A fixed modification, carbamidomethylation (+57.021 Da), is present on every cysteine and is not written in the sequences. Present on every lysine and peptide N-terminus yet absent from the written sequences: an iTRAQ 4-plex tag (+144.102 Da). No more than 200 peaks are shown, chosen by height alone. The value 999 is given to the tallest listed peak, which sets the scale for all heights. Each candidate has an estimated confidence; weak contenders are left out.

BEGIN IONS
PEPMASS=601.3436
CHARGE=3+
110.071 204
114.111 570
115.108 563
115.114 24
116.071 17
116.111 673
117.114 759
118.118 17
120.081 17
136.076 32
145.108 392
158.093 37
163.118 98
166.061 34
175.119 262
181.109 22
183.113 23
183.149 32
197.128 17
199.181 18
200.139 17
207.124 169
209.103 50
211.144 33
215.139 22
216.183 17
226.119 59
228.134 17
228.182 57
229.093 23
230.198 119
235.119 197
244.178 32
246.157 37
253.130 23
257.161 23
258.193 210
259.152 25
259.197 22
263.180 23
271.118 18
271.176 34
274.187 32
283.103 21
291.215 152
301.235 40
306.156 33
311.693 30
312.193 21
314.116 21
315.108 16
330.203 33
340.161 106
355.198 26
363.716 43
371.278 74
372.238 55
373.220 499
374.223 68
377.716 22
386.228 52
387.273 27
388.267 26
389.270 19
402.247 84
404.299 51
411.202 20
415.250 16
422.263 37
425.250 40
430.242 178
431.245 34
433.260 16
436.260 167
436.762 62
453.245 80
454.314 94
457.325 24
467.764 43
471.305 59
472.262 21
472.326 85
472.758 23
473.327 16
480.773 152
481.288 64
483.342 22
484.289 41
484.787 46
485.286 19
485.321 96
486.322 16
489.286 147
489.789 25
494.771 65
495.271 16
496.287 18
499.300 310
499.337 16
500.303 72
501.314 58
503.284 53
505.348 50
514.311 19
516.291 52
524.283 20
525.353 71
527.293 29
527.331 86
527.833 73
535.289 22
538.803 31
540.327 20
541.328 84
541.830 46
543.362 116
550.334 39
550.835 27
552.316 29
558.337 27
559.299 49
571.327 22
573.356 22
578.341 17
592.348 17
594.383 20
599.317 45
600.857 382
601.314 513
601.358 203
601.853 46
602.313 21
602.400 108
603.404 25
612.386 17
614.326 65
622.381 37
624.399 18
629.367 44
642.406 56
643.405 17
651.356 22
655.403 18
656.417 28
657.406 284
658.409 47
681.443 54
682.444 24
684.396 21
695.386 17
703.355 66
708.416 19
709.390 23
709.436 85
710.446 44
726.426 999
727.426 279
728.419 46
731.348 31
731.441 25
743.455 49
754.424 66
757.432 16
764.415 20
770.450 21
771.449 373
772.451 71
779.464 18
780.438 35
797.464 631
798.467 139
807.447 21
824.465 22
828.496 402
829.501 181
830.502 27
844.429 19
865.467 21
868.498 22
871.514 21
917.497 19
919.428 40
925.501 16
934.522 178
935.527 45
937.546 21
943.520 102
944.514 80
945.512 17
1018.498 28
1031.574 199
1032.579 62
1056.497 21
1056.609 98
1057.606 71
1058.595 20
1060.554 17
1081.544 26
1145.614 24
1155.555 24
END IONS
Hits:
1. ILTANNPHAPQNIVR | secure, 99%
PTMs: only the fixed ones; Elemental formula: C76[13C]3H132N25[15N]O22; Monoisotopic mass: 1801.0080 Da; Precursor mass error: +0.5 ppm; Cleavages seen: 14 of 14; Protein match: Dynein axonemal intermediate chain 1 (Dnai1, Q8C0M8); Organism: Mus musculus; Stretches of unproven order: none
Fragment ions: [(726.426, "y6"), (117.114, "reporter ion"), (116.111, "reporter ion"), (797.464, "y7"), (114.111, "reporter ion"), (115.108, "reporter ion"), (145.108, "intact tag"), (771.449, "b6"), (657.406, "b5"), (727.426, "y6 isotope"), (175.119, "y1"), (258.193, "b1"), (110.071, "imm H"), (1031.574, "y9"), (235.119, "PH internal"), (934.522, "y8"), (207.124, "PH-CO internal"), (798.467, "y7 isotope"), (230.198, "a1"), (543.362, "b4"), (340.161, "PQN internal"), (454.314, "b3-H2O"), (472.326, "b3"), (453.245, "PQNI internal"), (371.278, "b2"), (772.451, "b6 isotope"), (525.353, "b4-H2O"), (754.424, "b6-NH3"), (494.771, "b8-NH3 2+"), (1032.579, "y9 isotope"), (226.119, "PQ internal"), (501.314, "y4"), (503.284, "b8 2+"), (516.291, "y9 2+"), (209.103, "HA internal"), (743.455, "a6"), (658.409, "b5 isotope"), (935.527, "y8 isotope"), (629.367, "y5"), (363.716, "y6 2+"), (467.764, "y8 2+"), (484.289, "y4-NH3"), (158.093, "y1-NH3"), (780.438, "y7-NH3"), (306.156, "PHA internal"), (274.187, "y2"), (538.803, "b9 2+"), (552.316, "PQNIV internal"), (387.273, "y3"), (115.114, "reporter ion"), (1145.614, "y10"), (229.093, "NN internal"), (257.161, "y2-NH3"), (181.109, "HA-CO internal"), (215.139, "LT internal"), (259.197, "b1 isotope"), (651.356, "b11 2+"), (868.498, "b7"), (411.202, "APQN internal"), (1058.595, "b9-H2O"), (917.497, "y8-NH3"), (228.134, "NI internal"), (118.118, "reporter ion isotope"), (200.139, "NI-CO internal"), (197.128, "LT-H2O internal"), (495.271, "b8-NH3 2+ isotope"), (473.327, "b3 isotope")]

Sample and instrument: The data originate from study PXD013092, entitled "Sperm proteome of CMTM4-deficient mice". Biological source: Mus musculus. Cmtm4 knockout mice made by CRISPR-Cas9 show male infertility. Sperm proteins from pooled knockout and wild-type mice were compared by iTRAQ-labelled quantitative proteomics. The digesting enzyme was trypsin. The mass spectrometer used for acquisition was Q Exactive.